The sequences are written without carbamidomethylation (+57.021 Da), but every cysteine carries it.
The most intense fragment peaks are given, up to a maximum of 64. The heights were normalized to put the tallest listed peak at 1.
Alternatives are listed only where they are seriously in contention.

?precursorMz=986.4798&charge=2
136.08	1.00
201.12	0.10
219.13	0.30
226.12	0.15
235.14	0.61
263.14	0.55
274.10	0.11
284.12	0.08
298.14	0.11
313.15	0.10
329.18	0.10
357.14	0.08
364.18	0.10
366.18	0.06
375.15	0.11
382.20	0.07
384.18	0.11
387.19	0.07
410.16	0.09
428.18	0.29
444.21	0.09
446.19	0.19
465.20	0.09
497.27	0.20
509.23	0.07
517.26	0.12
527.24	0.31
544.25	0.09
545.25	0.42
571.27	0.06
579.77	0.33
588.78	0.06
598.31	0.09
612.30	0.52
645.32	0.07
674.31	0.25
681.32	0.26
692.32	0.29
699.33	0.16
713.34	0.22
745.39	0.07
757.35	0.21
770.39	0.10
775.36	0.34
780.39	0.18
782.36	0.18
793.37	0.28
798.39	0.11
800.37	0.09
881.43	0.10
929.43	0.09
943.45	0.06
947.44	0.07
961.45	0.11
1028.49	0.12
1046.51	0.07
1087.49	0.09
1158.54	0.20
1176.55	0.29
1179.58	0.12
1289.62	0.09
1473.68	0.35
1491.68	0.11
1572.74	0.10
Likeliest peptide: TDGTAVFTPQSAIDSVYVT
Confidence in the match: 99%
Molecular formula: C87H134N20O32
Theoretical neutral mass: 1970.9473 Da
Precursor mass error: -1.1 ppm
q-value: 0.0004
Neutral mass: 1970.945 Da
Cleavage: one end was not made by the enzyme
Order not fixed by the main ion series: T1-G3, P9-A12, D14-S15, V18-T19
Annotated peaks: 136.08: imm. Y | 201.12: y2-H2O | 219.13: y2 | 226.12: internal-PQ | 235.14: internal-VY-CO | 263.14: internal-VY | 274.10: b3 | 313.15: internal-PQS | 329.18: internal-GTAV | 357.14: b4-H2O | 364.18: y3-H2O | 375.15: b4 | 382.20: y3 | 384.18: internal-PQSA | 387.19: internal-SAID | 428.18: b5-H2O | 446.19: b5 | 465.20: internal-DSVY | 497.27: internal-PQSAI | 517.26: a6 | 527.24: b6-H2O | 545.25: b6 | 612.30: internal-PQSAID | 674.31: b7-H2O | 692.32: b7 | 775.36: b8-H2O | 793.37: b8 | 1087.49: b11-H2O | 1158.54: b12-H2O | 1176.55: b12 | 1179.58: y11 | 1289.62: b13 | 1473.68: b15-H2O | 1491.68: b15 | 1572.74: b16-H2O

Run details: The sample was obtained from Actinia fragacea. Conditions of this sample: extract: SDT buffer protein extract, trypsin digest. Proteins were subjected to digestion with trypsin. Note that the instrument was Q Exactive HF.